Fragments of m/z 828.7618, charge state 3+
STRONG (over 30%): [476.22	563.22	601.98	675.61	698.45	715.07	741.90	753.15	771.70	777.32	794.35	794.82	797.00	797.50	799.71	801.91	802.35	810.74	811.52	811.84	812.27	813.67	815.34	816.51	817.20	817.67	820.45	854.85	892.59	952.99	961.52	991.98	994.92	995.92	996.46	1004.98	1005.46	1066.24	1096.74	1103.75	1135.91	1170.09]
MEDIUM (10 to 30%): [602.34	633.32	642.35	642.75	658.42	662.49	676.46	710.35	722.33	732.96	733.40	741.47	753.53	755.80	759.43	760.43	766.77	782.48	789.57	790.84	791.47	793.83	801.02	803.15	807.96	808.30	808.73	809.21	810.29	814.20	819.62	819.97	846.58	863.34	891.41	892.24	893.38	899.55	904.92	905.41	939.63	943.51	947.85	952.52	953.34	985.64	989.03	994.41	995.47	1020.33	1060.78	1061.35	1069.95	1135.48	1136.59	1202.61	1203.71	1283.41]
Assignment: ILQFWASKEVFDQDTISSLEK [confident]
Modifications: none; Chemical formula: C114H174N26O36; Share of listed intensity explained: 24%; Cleavages seen: 12 of 20; Protein match: SUPPRESSOR-OF-WHITE-APRICOT/SURP RNA-binding domain containing protein 1 (SWAP1, O49570); Residues: 382-402; Taxon: Arabidopsis thaliana; Measured neutral mass: 2483.264 Da
Peak labels:
- y(4), 476.22
- y(5), 563.22
- b(10)^2+, 601.98
- b(11)^2+, 675.61
- b(12)^2+, 732.96
- y(13)^2+, 755.80
- b(6) or y(7)-H2O, 759.43
- y(7), 777.32
- b(13)^2+, 797.00
- y(14)^2+, 819.97
- y(15)^2+, 863.34
- y(8), 892.59
- b(15)^2+, 904.92
- b(16)^2+, 961.52
- y(17)^2+, 991.98
- b(17)^2+, 1004.98
- y(9), 1020.33
- y(10), 1135.48
- b(10), 1202.61
- b(10) iso1, 1203.71

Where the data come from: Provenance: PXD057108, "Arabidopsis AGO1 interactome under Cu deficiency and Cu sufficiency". The sample was prepared from Arabidopsis thaliana. The study searches for proteins interacting with ARGONAUTE 1 (AGO1) in Arabidopsis seedlings grown under copper deficiency or copper sufficiency. Twin-Strep-tagged AGO1 complexes from independent transgenic lines were affinity purified and identified by tandem MS, with a TST-GFP line as a control for nonspecific binding. Recorded for this sample: strain: Col-0; material: seedlings; time: 12 days growth; extract: Strep-Tactin affinity purification of TST-AGO1 complexes. The proteins underwent trypsin digestion. The spectra come from Orbitrap Fusion, and fragmentation was by CID. Fragment tolerance: 0.5 m/z.